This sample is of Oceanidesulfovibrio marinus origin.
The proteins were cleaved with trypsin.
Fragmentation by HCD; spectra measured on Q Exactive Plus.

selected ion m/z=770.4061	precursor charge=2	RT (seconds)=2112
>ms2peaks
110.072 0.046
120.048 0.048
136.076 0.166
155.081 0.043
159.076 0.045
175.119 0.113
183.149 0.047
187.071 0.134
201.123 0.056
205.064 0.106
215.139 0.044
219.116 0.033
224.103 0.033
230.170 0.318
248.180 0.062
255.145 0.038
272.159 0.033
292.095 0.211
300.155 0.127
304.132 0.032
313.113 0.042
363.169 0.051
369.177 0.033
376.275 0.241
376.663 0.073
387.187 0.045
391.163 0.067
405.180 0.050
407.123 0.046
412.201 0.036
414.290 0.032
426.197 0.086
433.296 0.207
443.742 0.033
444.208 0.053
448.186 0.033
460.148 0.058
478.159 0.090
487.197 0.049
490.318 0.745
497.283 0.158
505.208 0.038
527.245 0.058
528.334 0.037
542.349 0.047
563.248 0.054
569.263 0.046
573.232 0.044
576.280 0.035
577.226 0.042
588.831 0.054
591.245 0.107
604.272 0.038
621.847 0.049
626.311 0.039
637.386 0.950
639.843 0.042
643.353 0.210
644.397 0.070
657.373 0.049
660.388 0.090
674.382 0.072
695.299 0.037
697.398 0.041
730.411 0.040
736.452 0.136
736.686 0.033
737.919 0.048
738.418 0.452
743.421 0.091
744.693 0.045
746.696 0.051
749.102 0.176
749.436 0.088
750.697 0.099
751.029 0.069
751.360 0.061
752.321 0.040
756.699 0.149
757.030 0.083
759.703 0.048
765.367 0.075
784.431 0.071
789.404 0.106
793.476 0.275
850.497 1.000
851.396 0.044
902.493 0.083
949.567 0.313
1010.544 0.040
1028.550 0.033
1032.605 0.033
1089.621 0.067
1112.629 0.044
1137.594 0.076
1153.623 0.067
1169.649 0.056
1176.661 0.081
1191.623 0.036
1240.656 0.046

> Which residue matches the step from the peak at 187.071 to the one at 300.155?
Difference 113.084, in line with leucine or isoleucine (L/I) (residue mass 113.084).

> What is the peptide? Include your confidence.
DAISGM[Oxidation]VGGVFGGK[TMT6plex] (99%)

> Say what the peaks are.
376.28  y(1)
433.30  y(2)
490.32  y(3)
637.39  y(4)
736.45  y(5)
793.48  y(6)
850.50  y(7)
949.57  y(8)
1153.62  y(10)
1240.66  y(11)
187.07  b(2)
300.16  b(3)
387.19  b(4)
444.21  b(5)
591.25  b(6)
1032.61  y(9)-CH4SO
1089.62  y(10)-CH4SO
1176.66  y(11)-CH4SO
369.18  b(4)-H2O
426.20  b(5)-H2O
527.25  b(6)-CH4SO
573.23  b(6)-H2O
626.31  b(7)-CH4SO
159.08  a(2)
272.16  a(3)
563.25  a(6)
201.12  internal IS
205.06  internal GM[Oxidation]
292.10  internal SGM[Oxidation]
304.13  internal GM[Oxidation]V
391.16  internal SGM[Oxidation]V
405.18  internal ISGM[Oxidation]
230.17  cleaved tag

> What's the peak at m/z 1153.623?
The ion y(10) gives the peak at m/z 1153.623; it corresponds to the last 10 residues (GMVGGVFGGK), charge 1+.

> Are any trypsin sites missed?
None.

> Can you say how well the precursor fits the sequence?
The theoretical value, m/z 770.4056, yields a relative error of +0.7 ppm.